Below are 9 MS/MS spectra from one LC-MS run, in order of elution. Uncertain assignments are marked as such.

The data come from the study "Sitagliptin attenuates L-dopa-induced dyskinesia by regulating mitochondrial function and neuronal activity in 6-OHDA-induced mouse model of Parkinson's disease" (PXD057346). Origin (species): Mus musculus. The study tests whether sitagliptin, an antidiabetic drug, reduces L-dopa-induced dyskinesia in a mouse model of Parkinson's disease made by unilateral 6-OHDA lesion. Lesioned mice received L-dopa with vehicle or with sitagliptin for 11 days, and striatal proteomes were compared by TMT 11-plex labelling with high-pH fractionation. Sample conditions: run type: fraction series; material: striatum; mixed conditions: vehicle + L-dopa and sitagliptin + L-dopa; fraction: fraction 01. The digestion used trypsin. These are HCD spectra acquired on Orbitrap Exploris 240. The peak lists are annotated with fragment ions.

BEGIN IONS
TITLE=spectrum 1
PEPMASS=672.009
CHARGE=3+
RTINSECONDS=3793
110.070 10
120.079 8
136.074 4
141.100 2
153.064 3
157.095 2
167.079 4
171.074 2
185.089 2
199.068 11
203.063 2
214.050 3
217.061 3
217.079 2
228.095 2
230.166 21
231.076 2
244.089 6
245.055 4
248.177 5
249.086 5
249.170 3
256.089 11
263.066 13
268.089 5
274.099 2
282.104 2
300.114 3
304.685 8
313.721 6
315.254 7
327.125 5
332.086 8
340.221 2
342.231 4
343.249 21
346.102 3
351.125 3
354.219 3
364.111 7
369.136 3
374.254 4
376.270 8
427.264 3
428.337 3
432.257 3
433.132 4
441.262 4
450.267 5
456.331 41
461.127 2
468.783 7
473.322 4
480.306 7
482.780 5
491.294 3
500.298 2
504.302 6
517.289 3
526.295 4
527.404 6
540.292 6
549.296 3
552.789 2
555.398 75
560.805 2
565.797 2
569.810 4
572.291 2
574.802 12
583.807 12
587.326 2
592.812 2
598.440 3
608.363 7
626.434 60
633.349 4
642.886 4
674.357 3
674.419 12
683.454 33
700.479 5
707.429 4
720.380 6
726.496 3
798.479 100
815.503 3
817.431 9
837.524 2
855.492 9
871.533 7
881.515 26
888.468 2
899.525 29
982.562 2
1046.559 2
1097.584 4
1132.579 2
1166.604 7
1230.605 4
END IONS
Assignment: unassigned

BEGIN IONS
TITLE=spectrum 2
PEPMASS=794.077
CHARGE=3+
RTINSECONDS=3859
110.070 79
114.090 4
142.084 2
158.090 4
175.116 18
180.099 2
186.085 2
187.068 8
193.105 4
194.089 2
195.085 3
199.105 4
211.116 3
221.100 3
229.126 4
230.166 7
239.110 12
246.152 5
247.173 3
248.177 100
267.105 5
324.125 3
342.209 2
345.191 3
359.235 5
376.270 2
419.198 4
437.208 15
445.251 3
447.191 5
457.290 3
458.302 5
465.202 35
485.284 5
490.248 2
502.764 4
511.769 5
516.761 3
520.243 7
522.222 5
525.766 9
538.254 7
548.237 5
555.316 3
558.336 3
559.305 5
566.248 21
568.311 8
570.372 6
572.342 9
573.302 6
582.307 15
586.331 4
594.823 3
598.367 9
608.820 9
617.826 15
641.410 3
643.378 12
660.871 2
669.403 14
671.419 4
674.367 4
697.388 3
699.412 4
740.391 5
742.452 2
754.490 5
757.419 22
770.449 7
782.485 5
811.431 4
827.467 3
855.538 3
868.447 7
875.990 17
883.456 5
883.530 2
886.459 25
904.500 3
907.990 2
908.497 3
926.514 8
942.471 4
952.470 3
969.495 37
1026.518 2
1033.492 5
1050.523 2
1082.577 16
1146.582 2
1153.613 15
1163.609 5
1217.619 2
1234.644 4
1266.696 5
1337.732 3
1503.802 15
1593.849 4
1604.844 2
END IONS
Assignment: no peptide assigned

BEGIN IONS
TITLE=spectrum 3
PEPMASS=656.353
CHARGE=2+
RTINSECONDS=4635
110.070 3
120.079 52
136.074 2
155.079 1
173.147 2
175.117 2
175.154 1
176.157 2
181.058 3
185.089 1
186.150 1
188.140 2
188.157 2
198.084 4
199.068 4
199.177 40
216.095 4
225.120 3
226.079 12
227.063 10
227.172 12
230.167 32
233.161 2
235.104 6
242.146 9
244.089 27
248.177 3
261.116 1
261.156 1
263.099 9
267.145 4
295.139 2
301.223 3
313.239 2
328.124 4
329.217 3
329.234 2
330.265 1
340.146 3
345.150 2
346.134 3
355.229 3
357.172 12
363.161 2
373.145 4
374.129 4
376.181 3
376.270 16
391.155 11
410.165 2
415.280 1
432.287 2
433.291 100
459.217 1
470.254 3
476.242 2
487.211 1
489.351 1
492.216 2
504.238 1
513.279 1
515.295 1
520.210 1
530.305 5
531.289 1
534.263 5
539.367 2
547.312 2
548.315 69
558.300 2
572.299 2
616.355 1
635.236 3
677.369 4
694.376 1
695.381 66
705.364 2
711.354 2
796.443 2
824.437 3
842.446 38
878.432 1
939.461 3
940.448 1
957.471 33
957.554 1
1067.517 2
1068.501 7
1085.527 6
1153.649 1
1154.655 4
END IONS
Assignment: no reliable match

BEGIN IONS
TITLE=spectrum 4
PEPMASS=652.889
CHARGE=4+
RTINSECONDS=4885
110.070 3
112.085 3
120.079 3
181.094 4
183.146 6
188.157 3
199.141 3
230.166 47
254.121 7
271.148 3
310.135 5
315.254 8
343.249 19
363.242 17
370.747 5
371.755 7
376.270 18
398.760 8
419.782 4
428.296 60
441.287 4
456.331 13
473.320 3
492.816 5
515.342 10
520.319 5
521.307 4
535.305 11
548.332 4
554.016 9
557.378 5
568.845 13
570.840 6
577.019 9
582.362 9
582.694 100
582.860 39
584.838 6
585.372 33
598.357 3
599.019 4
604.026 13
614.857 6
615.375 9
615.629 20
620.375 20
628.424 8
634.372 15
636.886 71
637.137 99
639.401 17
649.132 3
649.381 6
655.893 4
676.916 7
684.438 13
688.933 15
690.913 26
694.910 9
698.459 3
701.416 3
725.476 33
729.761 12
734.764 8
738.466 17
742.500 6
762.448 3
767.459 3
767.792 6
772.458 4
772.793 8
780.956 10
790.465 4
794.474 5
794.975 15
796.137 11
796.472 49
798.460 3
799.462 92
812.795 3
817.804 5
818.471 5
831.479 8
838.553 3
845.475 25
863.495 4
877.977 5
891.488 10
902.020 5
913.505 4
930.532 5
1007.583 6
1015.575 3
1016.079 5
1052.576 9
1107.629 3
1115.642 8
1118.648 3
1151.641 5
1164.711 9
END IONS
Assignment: unknown

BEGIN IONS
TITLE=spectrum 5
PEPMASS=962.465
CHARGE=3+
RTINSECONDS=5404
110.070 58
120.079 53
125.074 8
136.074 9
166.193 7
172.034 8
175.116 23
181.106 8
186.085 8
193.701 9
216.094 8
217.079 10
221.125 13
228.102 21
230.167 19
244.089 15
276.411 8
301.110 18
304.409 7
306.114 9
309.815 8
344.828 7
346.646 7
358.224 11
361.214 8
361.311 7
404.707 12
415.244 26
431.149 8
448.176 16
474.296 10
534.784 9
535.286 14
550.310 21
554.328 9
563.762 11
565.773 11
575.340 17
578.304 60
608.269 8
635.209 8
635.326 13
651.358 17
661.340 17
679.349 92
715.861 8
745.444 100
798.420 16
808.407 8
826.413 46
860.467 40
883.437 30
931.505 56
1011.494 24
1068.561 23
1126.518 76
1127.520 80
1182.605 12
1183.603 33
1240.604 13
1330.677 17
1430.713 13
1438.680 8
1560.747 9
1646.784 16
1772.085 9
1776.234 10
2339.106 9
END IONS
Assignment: unassigned

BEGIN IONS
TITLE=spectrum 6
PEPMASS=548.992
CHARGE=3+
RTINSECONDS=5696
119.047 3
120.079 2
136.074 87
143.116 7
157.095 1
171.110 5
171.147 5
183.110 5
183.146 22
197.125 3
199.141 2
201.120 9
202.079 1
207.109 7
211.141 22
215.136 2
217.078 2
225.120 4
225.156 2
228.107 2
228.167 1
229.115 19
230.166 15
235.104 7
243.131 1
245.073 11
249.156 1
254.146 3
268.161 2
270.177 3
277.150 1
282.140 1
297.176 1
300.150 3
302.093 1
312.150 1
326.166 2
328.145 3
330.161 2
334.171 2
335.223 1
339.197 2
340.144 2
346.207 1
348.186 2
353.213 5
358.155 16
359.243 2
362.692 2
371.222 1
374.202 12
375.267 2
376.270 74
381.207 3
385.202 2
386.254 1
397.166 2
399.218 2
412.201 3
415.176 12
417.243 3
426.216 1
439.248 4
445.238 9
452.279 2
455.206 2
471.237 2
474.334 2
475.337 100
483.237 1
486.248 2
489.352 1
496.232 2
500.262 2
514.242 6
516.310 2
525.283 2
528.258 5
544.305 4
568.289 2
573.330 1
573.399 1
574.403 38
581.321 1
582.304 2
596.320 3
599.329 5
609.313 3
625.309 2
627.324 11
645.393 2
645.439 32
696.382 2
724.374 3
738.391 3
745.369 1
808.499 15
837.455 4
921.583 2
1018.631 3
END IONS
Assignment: unassigned

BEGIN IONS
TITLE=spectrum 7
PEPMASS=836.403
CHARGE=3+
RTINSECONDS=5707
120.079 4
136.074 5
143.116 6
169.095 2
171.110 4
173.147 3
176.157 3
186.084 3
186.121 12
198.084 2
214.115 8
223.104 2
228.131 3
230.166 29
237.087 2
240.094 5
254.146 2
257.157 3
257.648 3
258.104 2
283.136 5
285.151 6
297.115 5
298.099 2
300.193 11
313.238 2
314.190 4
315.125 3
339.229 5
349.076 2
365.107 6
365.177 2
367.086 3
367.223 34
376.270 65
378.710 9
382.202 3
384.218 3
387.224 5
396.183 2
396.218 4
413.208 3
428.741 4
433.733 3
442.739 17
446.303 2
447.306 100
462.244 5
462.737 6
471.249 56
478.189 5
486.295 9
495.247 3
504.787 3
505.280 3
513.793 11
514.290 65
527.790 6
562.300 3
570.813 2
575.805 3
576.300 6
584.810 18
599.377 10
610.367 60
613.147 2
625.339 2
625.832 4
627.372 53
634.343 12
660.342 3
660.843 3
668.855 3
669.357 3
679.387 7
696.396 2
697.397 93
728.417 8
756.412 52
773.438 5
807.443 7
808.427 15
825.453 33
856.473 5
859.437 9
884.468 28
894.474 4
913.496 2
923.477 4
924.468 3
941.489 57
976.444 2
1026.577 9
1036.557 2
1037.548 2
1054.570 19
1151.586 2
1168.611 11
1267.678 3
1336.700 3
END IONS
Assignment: none found

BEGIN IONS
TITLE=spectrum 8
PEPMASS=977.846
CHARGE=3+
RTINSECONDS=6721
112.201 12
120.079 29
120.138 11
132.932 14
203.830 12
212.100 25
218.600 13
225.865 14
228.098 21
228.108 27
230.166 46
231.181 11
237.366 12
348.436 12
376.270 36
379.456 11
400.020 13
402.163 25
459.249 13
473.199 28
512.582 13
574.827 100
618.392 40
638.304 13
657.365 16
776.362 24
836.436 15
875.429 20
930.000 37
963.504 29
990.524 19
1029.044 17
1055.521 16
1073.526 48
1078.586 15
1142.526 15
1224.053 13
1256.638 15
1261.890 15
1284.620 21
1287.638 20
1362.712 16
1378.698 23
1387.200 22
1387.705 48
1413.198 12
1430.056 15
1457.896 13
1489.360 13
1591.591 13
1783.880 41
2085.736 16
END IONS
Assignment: unknown

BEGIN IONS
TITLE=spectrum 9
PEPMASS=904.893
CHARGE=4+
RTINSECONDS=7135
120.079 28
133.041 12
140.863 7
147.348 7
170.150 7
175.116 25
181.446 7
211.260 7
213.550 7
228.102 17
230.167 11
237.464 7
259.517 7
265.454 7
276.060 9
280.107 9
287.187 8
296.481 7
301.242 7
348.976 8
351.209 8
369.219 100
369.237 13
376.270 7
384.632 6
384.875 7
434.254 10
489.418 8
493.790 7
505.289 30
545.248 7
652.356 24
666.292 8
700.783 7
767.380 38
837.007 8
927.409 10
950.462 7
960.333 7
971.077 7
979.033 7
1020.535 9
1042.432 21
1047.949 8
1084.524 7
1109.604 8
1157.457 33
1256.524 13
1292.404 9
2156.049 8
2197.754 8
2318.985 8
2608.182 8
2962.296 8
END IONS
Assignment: no confident match